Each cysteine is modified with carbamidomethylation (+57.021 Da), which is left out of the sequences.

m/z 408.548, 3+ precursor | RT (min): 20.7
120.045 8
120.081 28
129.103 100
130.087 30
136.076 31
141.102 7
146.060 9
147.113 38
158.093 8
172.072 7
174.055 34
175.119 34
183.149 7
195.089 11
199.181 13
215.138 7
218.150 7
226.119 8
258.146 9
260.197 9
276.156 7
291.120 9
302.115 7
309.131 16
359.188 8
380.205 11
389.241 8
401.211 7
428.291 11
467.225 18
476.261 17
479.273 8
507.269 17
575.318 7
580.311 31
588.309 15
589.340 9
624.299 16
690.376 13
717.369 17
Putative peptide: HGNVVHLYER
Confidence in the match: 0.99
Close rivals: none
Molecular formula: C54H82N18O15; Intensity explained: 31%; Backbone bonds with an ion: 6 of 9
Identified fragments:
y1+ 175.119
y3+ 467.225
y4+ 580.311
y5+ 717.369
y5++ 359.188
b2+ 195.089
b3+ 309.131
b5+ 507.269
y1-NH3+ 158.093
b3-H2O+ 291.120
a5+ 479.273
Imm-Y 136.076

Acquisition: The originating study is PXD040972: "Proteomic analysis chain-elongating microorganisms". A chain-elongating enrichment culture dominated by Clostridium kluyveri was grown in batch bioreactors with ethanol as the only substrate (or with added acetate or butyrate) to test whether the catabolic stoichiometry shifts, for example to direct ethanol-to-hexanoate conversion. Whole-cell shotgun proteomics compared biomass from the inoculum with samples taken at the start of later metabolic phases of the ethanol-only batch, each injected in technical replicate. Peptides were generated by digestion with trypsin. Mass spectrometer: Q Exactive. Fragmentation method: HCD.